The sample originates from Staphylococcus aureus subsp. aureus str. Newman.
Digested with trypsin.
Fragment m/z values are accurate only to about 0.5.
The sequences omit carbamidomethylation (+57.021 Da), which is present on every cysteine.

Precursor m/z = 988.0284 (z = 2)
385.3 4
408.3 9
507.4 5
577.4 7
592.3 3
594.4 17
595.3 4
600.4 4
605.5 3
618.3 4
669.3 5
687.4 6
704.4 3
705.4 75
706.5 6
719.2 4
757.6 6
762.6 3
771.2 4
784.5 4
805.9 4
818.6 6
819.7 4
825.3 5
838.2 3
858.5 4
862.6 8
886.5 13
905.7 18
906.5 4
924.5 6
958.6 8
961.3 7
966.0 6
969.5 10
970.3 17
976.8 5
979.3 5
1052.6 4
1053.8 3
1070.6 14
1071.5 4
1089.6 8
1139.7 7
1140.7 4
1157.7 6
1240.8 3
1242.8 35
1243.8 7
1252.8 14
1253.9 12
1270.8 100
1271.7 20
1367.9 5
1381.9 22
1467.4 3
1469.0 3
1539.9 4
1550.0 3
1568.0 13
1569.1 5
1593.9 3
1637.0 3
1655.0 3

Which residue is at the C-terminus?
Lysine, symbol K.

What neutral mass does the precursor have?
1974.042 Da, from (m/z − 1.00728) × 2.

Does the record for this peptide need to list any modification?
No, there is none to report.

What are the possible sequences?
RPKPDYELASIPTVSSSK, secure, 99%

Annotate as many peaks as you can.
408.3  y4
507.4  y5
577.4  b5-NH3
594.4  b5
595.3  b5 M+1
687.4  y7-H2O
705.4  y7
706.5  y7 M+1
757.6  b6
818.6  y8
819.7  y8 M+1
858.5  a7
862.6  b16-H2O²⁺
886.5  b7
905.7  y9
906.5  y9 M+1
958.6  y10-H2O
976.8  y10
979.3  prec-H2O²⁺
1052.6  b9-H2O
1070.6  b9
1071.5  b9 M+1
1089.6  y11
1139.7  b10-H2O
1157.7  b10
1242.8  a11
1252.8  b11-H2O
1253.9  b11-H2O M+1
1270.8  b11
1271.7  b11 M+1
1367.9  b12
1381.9  y13
1469.0  b13
1539.9  a14
1550.0  b14-H2O
1568.0  b14
1569.1  b14 M+1
1593.9  y15
1637.0  b15-H2O
1655.0  b15